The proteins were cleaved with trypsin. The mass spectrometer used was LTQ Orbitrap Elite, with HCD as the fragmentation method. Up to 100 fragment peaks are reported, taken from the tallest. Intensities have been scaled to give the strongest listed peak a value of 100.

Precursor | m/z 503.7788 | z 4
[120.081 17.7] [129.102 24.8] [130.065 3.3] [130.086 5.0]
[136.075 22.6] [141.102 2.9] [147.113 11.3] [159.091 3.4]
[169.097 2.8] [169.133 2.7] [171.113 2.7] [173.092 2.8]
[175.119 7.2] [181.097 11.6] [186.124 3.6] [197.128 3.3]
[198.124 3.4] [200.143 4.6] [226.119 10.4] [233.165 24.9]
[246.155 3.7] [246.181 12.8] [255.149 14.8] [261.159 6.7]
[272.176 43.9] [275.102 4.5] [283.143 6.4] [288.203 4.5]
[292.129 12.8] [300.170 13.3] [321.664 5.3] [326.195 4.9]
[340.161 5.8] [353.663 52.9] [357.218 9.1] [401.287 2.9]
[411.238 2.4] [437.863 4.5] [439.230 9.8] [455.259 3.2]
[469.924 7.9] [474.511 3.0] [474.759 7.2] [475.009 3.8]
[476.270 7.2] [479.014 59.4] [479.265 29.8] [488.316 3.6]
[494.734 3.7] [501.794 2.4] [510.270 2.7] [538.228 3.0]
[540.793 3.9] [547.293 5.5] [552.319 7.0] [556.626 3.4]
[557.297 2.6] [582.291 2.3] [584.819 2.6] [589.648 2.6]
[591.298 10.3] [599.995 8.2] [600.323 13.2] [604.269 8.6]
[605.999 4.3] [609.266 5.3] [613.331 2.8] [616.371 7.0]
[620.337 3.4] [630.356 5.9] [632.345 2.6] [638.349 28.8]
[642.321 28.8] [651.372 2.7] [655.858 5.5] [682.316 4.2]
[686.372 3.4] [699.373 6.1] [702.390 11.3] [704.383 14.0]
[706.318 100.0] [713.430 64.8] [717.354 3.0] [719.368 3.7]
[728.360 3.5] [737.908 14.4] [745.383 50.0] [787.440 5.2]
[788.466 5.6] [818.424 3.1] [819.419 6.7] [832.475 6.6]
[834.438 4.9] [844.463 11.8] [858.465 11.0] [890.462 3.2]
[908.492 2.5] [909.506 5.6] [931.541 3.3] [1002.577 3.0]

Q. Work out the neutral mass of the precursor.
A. 2011.086 Da. Working: subtract the proton mass 1.00728 from the m/z, then multiply by 4.

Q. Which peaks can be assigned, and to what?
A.
147.113	y1 +K
246.181	y2 +V
476.270	y4 +TE
591.298	y5 +D
704.383	y6 +L
832.475	y7 +K
931.541	y8 +V
1002.577	y9 +A
501.794	y9++
552.319	y10++ +T
616.371	y11++ +K
702.390	y13++ +GD
737.908	y14++ +A
787.440	y15++ +V
844.463	y16++ +N
908.492	y17++ +Q
605.999	y17+++
638.349	y18+++ +P
479.014	y18++++
197.128	b2 +VP
439.230	b4 +QN
589.648	b17+++
129.102	y1-H2O
130.086	y1-NH3
686.372	y6-H2O
169.133	a2
479.265	y18++++ M+1

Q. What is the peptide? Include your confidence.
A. VPQNVAGDKTAVKLDTEVK
Confidence in the match: secure
Other contenders: none